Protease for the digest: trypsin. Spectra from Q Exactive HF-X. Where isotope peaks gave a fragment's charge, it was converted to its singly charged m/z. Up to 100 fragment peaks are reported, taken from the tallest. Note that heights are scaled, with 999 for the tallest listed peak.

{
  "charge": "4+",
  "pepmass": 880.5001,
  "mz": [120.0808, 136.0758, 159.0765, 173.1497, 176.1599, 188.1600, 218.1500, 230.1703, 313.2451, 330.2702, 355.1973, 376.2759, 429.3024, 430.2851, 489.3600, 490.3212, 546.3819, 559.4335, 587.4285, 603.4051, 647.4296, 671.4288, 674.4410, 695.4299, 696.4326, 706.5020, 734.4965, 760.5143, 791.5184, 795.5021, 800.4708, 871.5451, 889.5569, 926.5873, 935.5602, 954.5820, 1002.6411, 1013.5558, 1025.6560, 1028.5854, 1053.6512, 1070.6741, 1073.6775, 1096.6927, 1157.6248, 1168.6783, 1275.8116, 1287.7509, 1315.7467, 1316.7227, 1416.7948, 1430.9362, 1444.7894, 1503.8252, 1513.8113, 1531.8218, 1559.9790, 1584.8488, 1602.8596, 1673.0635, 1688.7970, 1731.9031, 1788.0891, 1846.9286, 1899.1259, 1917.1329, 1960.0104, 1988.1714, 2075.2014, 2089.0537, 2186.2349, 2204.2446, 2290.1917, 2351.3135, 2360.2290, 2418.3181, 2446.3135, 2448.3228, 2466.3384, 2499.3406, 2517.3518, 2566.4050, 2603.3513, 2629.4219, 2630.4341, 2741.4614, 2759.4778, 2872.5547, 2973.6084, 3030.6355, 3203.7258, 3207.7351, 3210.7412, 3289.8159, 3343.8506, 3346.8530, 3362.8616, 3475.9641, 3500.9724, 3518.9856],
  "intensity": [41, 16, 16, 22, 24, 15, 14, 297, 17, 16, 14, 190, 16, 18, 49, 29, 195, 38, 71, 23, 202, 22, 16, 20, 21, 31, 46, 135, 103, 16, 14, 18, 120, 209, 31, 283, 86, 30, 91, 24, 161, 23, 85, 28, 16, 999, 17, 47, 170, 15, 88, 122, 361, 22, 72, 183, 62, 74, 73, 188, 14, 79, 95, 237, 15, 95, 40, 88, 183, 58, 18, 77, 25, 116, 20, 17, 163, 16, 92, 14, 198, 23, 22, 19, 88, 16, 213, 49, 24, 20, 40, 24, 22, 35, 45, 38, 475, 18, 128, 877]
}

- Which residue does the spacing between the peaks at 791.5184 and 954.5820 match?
  Gap 163.0636: tyrosine (Y), residue mass 163.0633.

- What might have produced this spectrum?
  - (tmt)-K(tmt)FGYVDFESAEDLEK(tmt)ALELTGLK(tmt) (prob. 99%)

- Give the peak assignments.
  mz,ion
120.0808,F immonium
136.0758,Y immonium
159.0765,int SA
230.1703,tag ion
376.2759,y1
429.3024,int K(tmt)A
489.3600,y2
546.3819,y3
559.4335,a1
587.4285,b1
647.4296,y4
671.4288,int LEK(tmt)A
706.5020,a2
734.4965,b2
760.5143,y5
791.5184,b3
871.5451,y6-H2O
889.5569,y6
926.5873,a4
954.5820,b4
1002.6411,y7
1025.6560,a5
1053.6512,b5
1073.6775,y8
1168.6783,b6
1287.7509,a7
1315.7467,b7
1416.7948,a8
1430.9362,y9
1444.7894,b8
1503.8252,a9
1513.8113,b9-H2O
1531.8218,b9
1559.9790,y10
1584.8488,b10-H2O
1602.8596,b10
1673.0635,y11
1731.9031,b11
1788.0891,y12
1846.9286,b12
1899.1259,y13-H2O
1917.1329,y13
1960.0104,b13
1988.1714,y14
2075.2014,y15
2089.0537,b14
2186.2349,y16-H2O
2204.2446,y16
2351.3135,y17
2418.3181,a15
2446.3135,b15
2448.3228,y18-H2O
2466.3384,y18
2499.3406,b16-H2O
2517.3518,b16
2630.4341,b17
2741.4614,b18-H2O
2759.4778,b18
2872.5547,b19
2973.6084,b20
3030.6355,b21
3518.9856,precursor

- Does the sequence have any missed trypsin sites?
  The chain stayed uncut after K1 and K15, which makes 2.

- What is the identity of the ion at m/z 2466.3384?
  That's y18 at m/z 2466.3384, in other words the last 18 residues (DFESAEDLEKALELTGLK), charge 1+.

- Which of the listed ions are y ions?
  y1, y2, y3, y4, y5, y6, y7, y8, y9, y10, y11, y12, y13, y14, y15, y16, y17 and y18.

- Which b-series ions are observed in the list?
  b1, b2, b3, b4, b5, b6, b7, b8, b9, b10, b11, b12, b13, b14, b15, b16, b17, b18, b19, b20 and b21.